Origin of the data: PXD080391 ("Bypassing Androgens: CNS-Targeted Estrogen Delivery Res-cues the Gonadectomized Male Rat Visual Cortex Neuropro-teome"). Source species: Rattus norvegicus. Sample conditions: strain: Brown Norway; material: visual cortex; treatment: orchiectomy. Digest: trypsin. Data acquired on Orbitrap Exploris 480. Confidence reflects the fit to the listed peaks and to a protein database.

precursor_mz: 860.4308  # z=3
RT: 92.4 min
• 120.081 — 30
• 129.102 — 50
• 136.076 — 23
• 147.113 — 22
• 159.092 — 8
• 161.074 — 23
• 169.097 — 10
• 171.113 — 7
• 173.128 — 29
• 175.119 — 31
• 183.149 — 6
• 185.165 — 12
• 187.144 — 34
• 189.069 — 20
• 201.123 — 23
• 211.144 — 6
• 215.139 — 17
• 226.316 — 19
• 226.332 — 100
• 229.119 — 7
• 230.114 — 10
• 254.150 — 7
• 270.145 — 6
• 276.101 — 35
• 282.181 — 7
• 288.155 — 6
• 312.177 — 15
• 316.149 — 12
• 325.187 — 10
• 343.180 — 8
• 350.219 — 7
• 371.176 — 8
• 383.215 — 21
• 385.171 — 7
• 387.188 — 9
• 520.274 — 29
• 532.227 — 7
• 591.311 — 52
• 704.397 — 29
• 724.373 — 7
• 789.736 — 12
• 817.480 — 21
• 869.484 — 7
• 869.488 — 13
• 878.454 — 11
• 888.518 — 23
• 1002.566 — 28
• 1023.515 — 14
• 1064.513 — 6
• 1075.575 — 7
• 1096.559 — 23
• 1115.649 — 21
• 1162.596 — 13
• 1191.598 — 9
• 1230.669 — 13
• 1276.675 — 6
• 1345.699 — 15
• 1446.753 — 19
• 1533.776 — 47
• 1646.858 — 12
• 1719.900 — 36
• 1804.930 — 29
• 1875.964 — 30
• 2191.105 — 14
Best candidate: GMSISDLAGTLSTDDLNALIAHAHR
Confidence in the match: 99%
Alternatives: none
Modified residues: none; Monoisotopic mass: 2578.2809 Da; Matched intensity: 57%; Measured neutral mass: 2578.271 Da; Order taken from the database: G1-M2, S5-L7, G9-T10
Fragment ions:
• 120.081 — 30 ?
• 129.102 — 50 ?
• 136.076 — 23 ?
• 147.113 — 22 ?
• 159.092 — 8 ?
• 161.074 — 23 a2
• 169.097 — 10 ?
• 171.113 — 7 ?
• 173.128 — 29 SI-CO internal
• 175.119 — 31 y1
• 183.149 — 6 ?
• 185.165 — 12 ?
• 187.144 — 34 TL-CO internal
• 189.069 — 20 b2
• 201.123 — 23 SI internal
• 211.144 — 6 ?
• 215.139 — 17 TL internal
• 226.316 — 19 ?
• 226.332 — 100 ?
• 229.119 — 7 DL internal
• 230.114 — 10 AGT internal
• 254.150 — 7 ?
• 270.145 — 6 SIS-H2O internal
• 276.101 — 35 b3
• 282.181 — 7 ?
• 288.155 — 6 SIS internal
• 312.177 — 15 y2
• 316.149 — 12 ISD internal
• 325.187 — 10 ?
• 343.180 — 8 ?
• 350.219 — 7 ?
• 371.176 — 8 b4-H2O
• 383.215 — 21 y3
• 385.171 — 7 ?
• 387.188 — 9 SDLA internal
• 520.274 — 29 y4
• 532.227 — 7 ?
• 591.311 — 52 y5
• 704.397 — 29 y6
• 724.373 — 7 ?
• 789.736 — 12 ?
• 817.480 — 21 y7
• 869.484 — 7 ?
• 869.488 — 13 ?
• 878.454 — 11 ?
• 888.518 — 23 y8
• 1002.566 — 28 y9
• 1023.515 — 14 ?
• 1064.513 — 6 ?
• 1075.575 — 7 ?
• 1096.559 — 23 ?
• 1115.649 — 21 y10
• 1162.596 — 13 ?
• 1191.598 — 9 ?
• 1230.669 — 13 y11
• 1276.675 — 6 ?
• 1345.699 — 15 y12
• 1446.753 — 19 y13
• 1533.776 — 47 y14
• 1646.858 — 12 y15
• 1719.900 — 36 ?
• 1804.930 — 29 y17
• 1875.964 — 30 y18
• 2191.105 — 14 y21